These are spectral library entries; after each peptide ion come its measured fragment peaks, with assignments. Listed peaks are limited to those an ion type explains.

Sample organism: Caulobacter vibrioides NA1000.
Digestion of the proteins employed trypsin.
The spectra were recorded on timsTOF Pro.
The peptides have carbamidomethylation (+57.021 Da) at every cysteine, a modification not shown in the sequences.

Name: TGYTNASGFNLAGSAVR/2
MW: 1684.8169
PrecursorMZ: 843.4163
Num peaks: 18
274.188 23 y2
322.140 100 b3
328.195 12 y3-NH3
405.181 15 b4-H2O
423.190 12 b4
489.277 46 y5
520.208 30 b5-NH3
537.229 27 b5
560.316 100 y6
590.253 22 b6-H2O
632.323 12 y13^2
682.846 23 y14^2
787.439 98 y8
834.888 24 prec-NH3^2
991.534 44 y10
1078.553 78 y11
1149.619 14 y12
1263.643 19 y13
Confidence: 99%

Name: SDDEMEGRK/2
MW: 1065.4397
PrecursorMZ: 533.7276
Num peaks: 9
318.098 23 b3
429.127 27 b4-H2O
447.135 40 b4
471.264 24 y4-H2O
489.279 65 y4
525.217 23 prec-NH3^2
620.325 27 y5
749.357 41 y6
864.394 100 y7
Confidence: 99%

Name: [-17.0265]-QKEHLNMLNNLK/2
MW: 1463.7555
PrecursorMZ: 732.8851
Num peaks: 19
260.196 1 y2
374.240 1 y3
478.241 3 a4
488.281 2 y4
506.235 4 b4
591.325 2 a5
601.365 2 y5
619.319 6 b5
846.447 4 y7
864.401 1 b7
959.531 3 y8
977.486 1 b8
1091.528 3 b9
1096.591 6 y9
1188.551 1 b10-NH3
1205.577 6 b10
1225.641 2 y10
1318.658 2 b11
1464.764 100 prec
Confidence: 99%

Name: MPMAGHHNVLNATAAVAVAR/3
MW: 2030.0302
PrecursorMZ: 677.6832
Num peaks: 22
229.101 12 b2
416.260 43 y4
515.327 54 y5
544.761 20 b10^2
586.368 63 y6
637.295 19 b12^2
657.404 82 y7
714.829 14 b14-NH3^2
758.450 65 y8
829.484 24 y9
876.361 57 b8
943.531 30 y10
975.426 65 b9
1056.622 13 y11
1202.546 42 b11
1356.624 47 b13-H2O
1374.629 30 b13
1428.670 24 b14-NH3
1598.740 40 b16-NH3
1881.977 36 y19-H2O
1900.007 38 y19
2031.036 100 prec
Confidence: 99%